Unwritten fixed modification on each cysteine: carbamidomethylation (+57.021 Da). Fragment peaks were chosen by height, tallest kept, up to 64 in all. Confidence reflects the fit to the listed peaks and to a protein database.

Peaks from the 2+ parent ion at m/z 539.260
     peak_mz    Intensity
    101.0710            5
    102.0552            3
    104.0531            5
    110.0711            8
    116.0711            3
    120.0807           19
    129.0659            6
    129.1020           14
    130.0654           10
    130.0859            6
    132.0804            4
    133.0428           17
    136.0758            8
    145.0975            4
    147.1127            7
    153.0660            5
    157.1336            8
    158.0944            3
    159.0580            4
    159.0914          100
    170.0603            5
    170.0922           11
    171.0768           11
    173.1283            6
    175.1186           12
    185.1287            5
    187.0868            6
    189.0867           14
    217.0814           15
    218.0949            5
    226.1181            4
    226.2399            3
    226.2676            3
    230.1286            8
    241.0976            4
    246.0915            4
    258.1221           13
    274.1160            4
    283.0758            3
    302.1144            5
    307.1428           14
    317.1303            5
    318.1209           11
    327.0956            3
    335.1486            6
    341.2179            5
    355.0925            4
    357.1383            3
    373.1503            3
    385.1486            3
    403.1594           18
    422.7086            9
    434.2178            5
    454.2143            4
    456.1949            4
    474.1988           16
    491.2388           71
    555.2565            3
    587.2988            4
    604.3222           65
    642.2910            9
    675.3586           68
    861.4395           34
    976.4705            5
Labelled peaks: imm(W) at 159.09; y4 at 491.24; y6 at 675.36; y5 at 604.32; y7 at 861.44; b3 at 403.16; imm(C(cam)) at 133.04; b4 at 474.20; b2 at 217.08; a2 at 189.09; WA internal at 258.12; y1 at 175.12; y2-NH3 at 318.12; y7-NH3²⁺ at 422.71; WA-CO internal at 230.13; AI-CO internal at 157.13; y2 at 335.15; y8 at 976.47; y3 at 434.22; DW internal at 302.11; AIGV internal at 341.22; AI internal at 185.13; DW-CO internal at 274.12; y5-NH3 at 587.30; y1-NH3 at 158.09; b3-H2O at 385.15; DWA internal at 373.15
Putative IDs:
1. TDWAIGVCR - high
Mods: only the fixed ones; Molecular formula: C46H72N14O14S; Monoisotopic mass: 1076.5073 Da; Cleavages seen: 8 of 8; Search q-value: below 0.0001; Order not shown by the fragments: none

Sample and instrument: Material from Homo sapiens was analysed. The sample: material: ancient tooth. Enzyme: trypsin. The experiment used Orbitrap Exploris 480 as its mass spectrometer.